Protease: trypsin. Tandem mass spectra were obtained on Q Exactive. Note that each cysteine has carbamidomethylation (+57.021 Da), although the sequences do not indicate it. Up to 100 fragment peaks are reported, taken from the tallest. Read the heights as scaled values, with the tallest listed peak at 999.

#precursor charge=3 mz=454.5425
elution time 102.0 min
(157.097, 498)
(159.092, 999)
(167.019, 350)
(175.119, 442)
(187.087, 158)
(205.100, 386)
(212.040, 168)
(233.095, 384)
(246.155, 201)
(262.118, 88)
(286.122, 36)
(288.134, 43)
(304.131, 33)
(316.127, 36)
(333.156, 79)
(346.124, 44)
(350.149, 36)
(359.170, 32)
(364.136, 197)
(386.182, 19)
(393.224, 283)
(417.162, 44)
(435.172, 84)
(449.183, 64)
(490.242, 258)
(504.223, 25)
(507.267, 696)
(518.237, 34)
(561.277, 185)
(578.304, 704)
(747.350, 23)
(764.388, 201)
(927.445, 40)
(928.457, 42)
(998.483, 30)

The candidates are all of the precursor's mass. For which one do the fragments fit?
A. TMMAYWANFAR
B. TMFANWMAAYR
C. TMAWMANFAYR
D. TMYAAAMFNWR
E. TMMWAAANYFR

Answer: A

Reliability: high
Assignments: 175.12 (y1); 246.16 (y2); 393.22 (y3); 507.27 (y4); 578.30 (y5); 764.39 (y6); 927.45 (y7); 998.48 (y8); 233.10 (b2); 364.14 (b3); 435.17 (b4); 490.24 (y4-NH3); 561.28 (y5-NH3); 747.35 (y6-NH3); 346.12 (b3-H2O); 417.16 (b4-H2O); 205.10 (a2); 262.12 (internal-NF); 333.16 (internal-ANF); 350.15 (internal-YW); 159.09 (imm. W)